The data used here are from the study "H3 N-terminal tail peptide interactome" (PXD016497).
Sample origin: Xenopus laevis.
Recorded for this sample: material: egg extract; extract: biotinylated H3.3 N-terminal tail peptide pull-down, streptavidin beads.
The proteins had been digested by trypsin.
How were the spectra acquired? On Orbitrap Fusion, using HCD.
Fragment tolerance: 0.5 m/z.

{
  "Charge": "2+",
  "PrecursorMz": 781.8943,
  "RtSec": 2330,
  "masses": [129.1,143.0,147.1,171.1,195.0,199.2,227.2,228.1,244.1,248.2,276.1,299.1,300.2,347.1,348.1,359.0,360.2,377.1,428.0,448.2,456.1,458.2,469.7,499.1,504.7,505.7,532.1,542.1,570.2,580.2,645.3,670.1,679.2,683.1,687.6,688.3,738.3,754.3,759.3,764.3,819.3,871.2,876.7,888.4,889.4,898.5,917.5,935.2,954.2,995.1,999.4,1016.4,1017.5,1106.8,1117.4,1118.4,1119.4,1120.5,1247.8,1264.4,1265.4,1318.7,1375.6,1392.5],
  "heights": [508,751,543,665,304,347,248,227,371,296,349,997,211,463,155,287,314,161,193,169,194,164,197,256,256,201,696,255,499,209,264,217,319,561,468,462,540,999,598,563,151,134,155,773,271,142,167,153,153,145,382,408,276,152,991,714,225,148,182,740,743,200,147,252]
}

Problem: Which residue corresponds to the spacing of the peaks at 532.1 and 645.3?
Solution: Peak-to-peak difference 113.2; matches leucine or isoleucine (L/I), residue mass 113.1.

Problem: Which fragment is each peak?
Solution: 147.1 y1 +K; 276.1 y2 +E; 347.1 y3 +A; 532.1 y5 +GQ; 645.3 y6 +L; 759.3 y7 +N; 888.4 y8 +E; 1016.4 y9 +Q; 1117.4 y10 +T; 1264.4 y11 +F; 1392.5 y12 +Q; 171.1 b2 +AV; 299.1 b3 +Q; 129.1 y1-H2O; 458.2 y4-NH3; 1375.6 y12-NH3; 143.0 a2; 889.4 y8 13C; 1017.5 y9 13C; 1118.4 y10 13C

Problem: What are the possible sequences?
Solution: AVQFTQENLGQAEK, probability 99%